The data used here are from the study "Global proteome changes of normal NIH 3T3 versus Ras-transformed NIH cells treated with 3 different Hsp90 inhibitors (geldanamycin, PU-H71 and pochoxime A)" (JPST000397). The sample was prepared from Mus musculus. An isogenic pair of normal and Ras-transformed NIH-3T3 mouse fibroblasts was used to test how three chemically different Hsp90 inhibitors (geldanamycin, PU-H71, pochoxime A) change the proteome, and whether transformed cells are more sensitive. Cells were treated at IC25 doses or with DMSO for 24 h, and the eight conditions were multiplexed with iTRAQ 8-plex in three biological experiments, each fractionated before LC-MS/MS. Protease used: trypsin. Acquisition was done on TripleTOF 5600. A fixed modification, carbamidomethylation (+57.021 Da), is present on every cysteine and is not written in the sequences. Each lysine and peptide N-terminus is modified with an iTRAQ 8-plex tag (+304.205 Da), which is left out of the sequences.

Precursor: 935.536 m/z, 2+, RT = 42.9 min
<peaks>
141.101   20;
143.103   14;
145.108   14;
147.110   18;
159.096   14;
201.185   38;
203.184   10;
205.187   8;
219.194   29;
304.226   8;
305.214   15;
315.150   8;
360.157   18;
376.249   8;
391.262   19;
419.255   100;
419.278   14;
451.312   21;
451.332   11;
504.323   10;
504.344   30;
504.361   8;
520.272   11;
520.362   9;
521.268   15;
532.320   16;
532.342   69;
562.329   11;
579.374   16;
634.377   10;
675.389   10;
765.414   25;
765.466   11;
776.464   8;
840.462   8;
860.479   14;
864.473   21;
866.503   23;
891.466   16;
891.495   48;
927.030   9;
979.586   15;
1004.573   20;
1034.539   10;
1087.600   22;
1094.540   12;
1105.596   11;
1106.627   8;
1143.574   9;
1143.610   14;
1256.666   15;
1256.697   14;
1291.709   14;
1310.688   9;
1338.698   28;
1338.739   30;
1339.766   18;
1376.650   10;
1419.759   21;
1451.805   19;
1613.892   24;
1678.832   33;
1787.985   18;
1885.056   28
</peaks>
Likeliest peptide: NLPFDLTWQK, 99%
Modified residues: only the fixed ones
Calculated monoisotopic mass: 1869.0610 Da
Share of listed intensity explained: 44%
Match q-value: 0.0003
Taxon: Mus musculus
Observed mass: 1869.057 Da
Assignments: 419.255 -> b1+ | 532.342 -> b2+ | 891.495 -> b5+ | 1338.739 -> y8+ | 504.344 -> a2+ | 866.503 -> y4+ | 1087.600 -> b7-H2O+ | 451.312 -> y1+ | 1419.759 -> b9+ | 1004.573 -> b6+ | 1451.805 -> y9+ | 391.262 -> a1+ | 360.157 -> PFD internal | 579.374 -> y2+ | 305.214 -> intact tag | 979.586 -> y5+ | 1291.709 -> b8+ | 765.466 -> y3+ | 927.030 -> p-NH3++ | 776.464 -> b4+